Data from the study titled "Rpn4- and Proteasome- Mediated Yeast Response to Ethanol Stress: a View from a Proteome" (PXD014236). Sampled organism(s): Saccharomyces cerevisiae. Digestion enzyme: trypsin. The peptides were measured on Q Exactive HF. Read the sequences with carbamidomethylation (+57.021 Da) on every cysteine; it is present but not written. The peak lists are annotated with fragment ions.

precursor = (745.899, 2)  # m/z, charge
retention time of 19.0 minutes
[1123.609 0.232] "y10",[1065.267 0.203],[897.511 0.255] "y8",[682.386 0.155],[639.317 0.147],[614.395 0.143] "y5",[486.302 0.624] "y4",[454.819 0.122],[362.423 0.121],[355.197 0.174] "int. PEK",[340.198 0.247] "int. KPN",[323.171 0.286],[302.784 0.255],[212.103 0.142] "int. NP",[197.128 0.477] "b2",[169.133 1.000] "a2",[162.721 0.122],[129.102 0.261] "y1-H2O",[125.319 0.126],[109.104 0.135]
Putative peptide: PVGNPEGPEKPNKK
Confidence: probable
Other possibilities: none in contention
Mods: none
Formula: C65H107N19O21
Backbone bonds with an ion: 5 of 13
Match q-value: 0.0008
Precursor neutral mass: 1489.783 Da
Peptide ends: one end was not made by the enzyme